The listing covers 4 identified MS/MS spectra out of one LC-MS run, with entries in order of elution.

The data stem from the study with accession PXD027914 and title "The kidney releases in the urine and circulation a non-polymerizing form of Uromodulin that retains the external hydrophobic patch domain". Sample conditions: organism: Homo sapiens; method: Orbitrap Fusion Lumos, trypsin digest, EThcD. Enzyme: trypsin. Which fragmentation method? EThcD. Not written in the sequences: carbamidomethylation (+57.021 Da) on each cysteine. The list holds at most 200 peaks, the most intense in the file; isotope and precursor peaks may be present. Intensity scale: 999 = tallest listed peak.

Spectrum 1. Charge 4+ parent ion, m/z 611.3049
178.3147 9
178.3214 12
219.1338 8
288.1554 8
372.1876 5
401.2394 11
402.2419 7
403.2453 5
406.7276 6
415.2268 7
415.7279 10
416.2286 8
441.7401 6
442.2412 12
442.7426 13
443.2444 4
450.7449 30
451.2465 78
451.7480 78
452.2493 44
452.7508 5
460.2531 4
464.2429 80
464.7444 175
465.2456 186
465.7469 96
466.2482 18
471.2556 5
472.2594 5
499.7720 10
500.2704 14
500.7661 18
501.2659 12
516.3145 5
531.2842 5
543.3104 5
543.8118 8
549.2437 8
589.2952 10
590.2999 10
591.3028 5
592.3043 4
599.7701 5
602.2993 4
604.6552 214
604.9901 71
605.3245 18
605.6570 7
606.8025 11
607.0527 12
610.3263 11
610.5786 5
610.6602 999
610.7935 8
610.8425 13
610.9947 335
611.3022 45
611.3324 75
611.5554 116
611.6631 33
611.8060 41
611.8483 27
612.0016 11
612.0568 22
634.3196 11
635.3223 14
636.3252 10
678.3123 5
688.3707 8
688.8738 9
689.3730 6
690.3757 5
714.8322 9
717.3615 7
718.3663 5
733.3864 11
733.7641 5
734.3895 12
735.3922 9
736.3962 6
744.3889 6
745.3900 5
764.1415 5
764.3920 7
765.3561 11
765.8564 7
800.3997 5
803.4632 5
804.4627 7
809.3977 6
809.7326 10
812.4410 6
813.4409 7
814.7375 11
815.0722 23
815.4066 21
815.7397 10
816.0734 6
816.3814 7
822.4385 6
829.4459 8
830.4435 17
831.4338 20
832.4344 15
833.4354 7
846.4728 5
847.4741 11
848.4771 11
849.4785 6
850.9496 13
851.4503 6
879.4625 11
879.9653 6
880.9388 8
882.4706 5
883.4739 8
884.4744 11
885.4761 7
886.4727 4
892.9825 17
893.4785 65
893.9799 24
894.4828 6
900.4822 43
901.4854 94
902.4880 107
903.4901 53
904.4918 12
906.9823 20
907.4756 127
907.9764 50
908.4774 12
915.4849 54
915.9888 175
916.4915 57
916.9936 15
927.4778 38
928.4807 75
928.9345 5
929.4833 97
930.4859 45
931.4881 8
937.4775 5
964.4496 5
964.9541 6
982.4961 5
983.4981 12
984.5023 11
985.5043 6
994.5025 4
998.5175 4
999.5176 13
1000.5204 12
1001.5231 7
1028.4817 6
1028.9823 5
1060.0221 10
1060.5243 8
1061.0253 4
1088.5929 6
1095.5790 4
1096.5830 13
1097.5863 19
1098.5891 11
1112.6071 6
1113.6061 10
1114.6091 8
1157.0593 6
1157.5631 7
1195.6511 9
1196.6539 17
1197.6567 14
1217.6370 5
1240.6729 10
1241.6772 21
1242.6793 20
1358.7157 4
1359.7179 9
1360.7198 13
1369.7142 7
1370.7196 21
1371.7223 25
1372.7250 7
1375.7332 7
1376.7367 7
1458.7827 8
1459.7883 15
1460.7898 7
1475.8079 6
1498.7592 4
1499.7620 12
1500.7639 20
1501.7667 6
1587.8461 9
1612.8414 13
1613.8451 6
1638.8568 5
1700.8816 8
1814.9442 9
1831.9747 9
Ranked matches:
1) LKEAGAEITTGEDWIELNMHGK [0.90]
PTMs: none
Molecular formula: C106H168N28O36S
Matched intensity: 8%
Marked peaks:
406.7276 b8++
516.3145 c5
606.8025 p-H2O++++
607.0527 p-NH3++++
611.3022 p++++
611.5554 p++++ M+1
611.8060 p++++ M+2
612.0568 p++++ M+3
678.3123 z11++
714.8322 y12++
765.3561 y13++
765.8564 y13++ M+1
814.7375 p+++
815.0722 p+++ M+1
815.4066 p+++ M+2
815.7397 p+++ M+3
880.9388 c16++
928.9345 z16++
937.4775 c17++
964.4496 z17++
964.9541 z17++ M+1
994.5025 c18++
1028.4817 z19++
1028.9823 z19++ M+1
1060.0221 c19++
1060.5243 c19++ M+1
1061.0253 c19++ M+2
1088.5929 c11
1157.0593 c21++
1157.5631 c21++ M+1

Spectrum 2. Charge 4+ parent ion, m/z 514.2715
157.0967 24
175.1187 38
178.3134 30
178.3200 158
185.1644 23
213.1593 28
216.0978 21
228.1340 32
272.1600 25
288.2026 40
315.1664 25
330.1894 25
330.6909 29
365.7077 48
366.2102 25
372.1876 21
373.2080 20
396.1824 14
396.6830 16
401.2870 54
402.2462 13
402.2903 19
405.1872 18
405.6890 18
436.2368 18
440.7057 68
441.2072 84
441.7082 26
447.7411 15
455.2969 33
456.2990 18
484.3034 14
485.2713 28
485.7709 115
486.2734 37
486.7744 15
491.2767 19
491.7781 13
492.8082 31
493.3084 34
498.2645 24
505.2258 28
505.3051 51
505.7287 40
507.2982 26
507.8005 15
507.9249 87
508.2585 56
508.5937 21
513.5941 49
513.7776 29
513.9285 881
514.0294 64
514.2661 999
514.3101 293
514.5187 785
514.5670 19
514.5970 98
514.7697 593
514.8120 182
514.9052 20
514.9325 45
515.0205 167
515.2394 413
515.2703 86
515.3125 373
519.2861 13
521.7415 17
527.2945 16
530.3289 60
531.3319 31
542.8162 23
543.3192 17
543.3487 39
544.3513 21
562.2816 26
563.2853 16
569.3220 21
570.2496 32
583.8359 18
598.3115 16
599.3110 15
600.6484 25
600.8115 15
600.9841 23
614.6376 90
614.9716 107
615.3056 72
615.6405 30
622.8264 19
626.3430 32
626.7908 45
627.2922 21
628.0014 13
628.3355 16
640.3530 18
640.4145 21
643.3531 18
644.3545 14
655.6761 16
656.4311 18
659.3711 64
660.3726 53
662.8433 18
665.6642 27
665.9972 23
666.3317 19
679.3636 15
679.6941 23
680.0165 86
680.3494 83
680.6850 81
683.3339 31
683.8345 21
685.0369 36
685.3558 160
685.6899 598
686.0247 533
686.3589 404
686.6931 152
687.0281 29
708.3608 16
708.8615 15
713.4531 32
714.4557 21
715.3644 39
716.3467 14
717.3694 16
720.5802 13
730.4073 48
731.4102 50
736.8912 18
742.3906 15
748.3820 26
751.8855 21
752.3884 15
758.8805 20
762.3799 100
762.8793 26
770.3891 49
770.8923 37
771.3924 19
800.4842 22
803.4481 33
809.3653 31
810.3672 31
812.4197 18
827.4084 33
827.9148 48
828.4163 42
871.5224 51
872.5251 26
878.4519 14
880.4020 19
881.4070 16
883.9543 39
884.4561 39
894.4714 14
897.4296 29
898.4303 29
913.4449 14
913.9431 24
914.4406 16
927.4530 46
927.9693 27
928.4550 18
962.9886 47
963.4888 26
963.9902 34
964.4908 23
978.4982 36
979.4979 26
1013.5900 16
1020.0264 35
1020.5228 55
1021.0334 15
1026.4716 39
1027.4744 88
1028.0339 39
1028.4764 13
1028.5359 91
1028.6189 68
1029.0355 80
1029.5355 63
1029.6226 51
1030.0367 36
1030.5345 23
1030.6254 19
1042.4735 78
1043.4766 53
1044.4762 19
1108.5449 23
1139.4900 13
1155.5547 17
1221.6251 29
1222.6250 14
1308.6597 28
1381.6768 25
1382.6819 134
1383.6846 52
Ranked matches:
1) LVAMHGWDDLIFTHISAK [0.99]
PTMs: none
Molecular formula: C95H144N24O25S
Matched intensity: 29%
Marked peaks:
185.1644 a2
213.1593 b2
402.2462 z4
507.2982 z9++
507.8005 z9++ M+1
514.2661 p++++
514.5187 p++++ M+1
514.7697 p++++ M+2
521.7415 c9++
569.3220 c5
614.6376 y16+++
614.9716 y16+++ M+1
615.3056 y16+++ M+2
615.6405 y16+++ M+3
626.3430 c6
640.3530 z6
685.3558 p+++
708.3608 c12++
708.8615 c12++ M+1
715.3644 z12++
751.8855 y13++
752.3884 y13++ M+1
758.8805 c13++
812.4197 c7
827.4084 c14++
827.9148 c14++ M+1
828.4163 c14++ M+2
883.9543 c15++
884.4561 c15++ M+1
913.4449 z16++
913.9431 z16++ M+1
914.4406 z16++ M+2
927.4530 c8
928.4550 c8 M+1
962.9886 c17++
963.4888 c17++ M+1
963.9902 c17++ M+2
964.4908 c17++ M+3
1042.4735 c9
1043.4766 c9 M+1
1044.4762 c9 M+2
1155.5547 c10

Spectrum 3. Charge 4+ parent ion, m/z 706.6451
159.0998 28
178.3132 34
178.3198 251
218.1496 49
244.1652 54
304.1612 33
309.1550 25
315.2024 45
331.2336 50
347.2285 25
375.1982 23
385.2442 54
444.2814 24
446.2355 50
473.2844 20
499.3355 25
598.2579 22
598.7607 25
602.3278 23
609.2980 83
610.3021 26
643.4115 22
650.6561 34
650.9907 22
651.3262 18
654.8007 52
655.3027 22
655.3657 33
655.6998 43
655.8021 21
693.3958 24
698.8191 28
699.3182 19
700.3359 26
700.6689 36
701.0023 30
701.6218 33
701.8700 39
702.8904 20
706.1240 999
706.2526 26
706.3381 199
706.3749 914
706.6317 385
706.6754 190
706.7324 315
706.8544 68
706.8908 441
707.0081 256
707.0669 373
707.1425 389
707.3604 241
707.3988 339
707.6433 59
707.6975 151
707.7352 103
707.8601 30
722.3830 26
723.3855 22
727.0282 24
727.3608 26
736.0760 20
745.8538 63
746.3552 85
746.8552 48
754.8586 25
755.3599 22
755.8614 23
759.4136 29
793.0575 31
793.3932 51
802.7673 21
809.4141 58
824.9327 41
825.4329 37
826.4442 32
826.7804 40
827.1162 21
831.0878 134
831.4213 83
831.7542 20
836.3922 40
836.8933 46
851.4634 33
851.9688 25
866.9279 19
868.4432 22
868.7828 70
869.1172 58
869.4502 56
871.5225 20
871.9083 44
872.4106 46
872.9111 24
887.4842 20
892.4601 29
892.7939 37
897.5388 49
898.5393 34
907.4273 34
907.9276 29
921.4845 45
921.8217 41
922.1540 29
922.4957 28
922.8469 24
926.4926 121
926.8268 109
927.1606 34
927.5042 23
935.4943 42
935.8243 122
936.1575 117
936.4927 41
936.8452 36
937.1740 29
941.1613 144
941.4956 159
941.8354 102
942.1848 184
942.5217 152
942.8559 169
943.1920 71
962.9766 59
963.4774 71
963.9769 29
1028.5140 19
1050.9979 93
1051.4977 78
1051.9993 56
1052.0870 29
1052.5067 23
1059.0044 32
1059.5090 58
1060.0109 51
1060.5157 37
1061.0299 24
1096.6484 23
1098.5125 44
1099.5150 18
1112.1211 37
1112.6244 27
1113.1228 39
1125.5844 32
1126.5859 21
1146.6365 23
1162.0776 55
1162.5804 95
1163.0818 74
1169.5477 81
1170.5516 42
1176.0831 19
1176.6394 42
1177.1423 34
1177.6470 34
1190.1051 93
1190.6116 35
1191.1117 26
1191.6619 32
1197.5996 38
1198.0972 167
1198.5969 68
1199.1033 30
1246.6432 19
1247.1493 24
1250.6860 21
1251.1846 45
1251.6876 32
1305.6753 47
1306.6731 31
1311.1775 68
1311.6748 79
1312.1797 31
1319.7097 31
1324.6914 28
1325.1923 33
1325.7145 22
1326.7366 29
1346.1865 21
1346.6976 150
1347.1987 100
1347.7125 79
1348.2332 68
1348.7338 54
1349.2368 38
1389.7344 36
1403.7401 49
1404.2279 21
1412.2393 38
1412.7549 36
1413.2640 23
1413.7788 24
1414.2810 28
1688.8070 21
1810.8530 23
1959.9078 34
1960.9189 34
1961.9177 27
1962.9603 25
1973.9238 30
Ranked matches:
1) LGHNVFIVIEKESEVGLVIEEAASLK [0.90]
PTMs: none
Molecular formula: C128H211N31O40
Matched intensity: 4%
Marked peaks:
347.2285 y3
473.2844 z5
602.3278 z6
655.3657 b18+++
655.6998 b18+++ M+1
736.0760 b20+++
802.7673 b22+++
851.4634 y16++
851.9688 y16++ M+1
1112.1211 c20++
1112.6244 c20++ M+1
1113.1228 c20++ M+2
1176.6394 c21++
1177.1423 c21++ M+1
1177.6470 c21++ M+2
1250.6860 z23++
1251.1846 z23++ M+1
1251.6876 z23++ M+2

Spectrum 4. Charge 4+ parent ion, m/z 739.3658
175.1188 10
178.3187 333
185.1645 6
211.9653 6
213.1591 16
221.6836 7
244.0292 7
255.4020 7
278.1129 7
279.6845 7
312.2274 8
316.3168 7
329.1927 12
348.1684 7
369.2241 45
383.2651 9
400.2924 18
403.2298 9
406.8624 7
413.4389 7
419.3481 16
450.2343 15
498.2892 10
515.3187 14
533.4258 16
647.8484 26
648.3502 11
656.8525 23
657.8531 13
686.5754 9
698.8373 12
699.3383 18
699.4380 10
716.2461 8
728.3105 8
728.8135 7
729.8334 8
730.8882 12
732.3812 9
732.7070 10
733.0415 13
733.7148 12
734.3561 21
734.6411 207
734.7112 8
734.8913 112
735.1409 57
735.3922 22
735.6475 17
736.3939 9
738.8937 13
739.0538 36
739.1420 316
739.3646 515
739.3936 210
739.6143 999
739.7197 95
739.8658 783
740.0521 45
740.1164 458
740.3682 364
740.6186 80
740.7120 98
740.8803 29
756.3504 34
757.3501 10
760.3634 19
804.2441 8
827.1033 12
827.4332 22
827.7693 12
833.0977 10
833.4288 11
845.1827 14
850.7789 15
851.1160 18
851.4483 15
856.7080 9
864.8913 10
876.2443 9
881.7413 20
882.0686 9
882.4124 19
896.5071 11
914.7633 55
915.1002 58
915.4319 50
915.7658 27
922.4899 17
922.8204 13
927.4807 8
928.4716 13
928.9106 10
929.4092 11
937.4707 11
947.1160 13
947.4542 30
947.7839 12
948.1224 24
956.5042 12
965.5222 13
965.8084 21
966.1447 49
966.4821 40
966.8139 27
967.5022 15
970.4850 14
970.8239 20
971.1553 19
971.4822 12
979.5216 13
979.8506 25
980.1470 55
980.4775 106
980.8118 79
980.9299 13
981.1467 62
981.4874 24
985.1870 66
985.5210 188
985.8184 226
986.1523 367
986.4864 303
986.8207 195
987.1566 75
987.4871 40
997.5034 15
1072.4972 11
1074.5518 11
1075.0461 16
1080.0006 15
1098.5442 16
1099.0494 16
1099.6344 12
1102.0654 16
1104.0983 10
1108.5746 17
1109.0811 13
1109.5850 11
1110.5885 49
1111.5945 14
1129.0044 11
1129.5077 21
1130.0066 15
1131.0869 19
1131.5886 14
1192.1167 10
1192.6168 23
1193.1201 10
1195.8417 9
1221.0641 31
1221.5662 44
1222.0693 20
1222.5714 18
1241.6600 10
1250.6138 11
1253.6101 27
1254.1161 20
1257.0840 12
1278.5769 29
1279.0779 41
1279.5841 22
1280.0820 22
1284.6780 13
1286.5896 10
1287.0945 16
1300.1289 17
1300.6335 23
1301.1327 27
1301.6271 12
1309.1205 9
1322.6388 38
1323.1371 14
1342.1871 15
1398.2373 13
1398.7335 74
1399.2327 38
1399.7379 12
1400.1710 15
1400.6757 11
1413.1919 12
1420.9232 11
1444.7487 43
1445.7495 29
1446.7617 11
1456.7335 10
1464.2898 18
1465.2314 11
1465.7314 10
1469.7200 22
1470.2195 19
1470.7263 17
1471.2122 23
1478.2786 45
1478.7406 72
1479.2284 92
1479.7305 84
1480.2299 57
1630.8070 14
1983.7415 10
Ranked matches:
1) VLVADAIDVVSETDDAWIHEYFHGPR [0.99]
PTMs: none
Molecular formula: C134H196N34O42
Matched intensity: 39%
Marked peaks:
175.1188 y1
185.1645 a2
213.1591 b2
312.2274 b3
329.1927 y3
348.1684 y8+++
383.2651 b4
400.2924 c4
450.2343 z4
498.2892 b5
515.3187 c5
698.8373 z11++
699.3383 z11++ M+1
699.4380 c7
739.3646 p++++
739.6143 p++++ M+1
739.8658 p++++ M+2
740.1164 p++++ M+3
756.3504 z12++
760.3634 z6
881.7413 y23+++
882.0686 y23+++ M+1
896.5071 b9
914.7633 y24+++
915.1002 y24+++ M+1
915.4319 y24+++ M+2
915.7658 y24+++ M+3
928.9106 z15++
929.4092 z15++ M+1
947.1160 z25+++
947.4542 z25+++ M+1
947.7839 z25+++ M+2
948.1224 z25+++ M+3
1098.5442 c20++
1099.0494 c20++ M+1
1099.6344 c11
1129.0044 z19++
1129.5077 z19++ M+1
1130.0066 z19++ M+2
1221.0641 z21++
1221.5662 z21++ M+1
1222.0693 z21++ M+2
1222.5714 z21++ M+3
1253.6101 c22++
1254.1161 c22++ M+1
1278.5769 z22++
1279.0779 z22++ M+1
1279.5841 z22++ M+2
1280.0820 z22++ M+3
1286.5896 y22++
1287.0945 y22++ M+1
1444.7487 c14
1445.7495 c14 M+1
1446.7617 c14 M+2
1630.8070 c16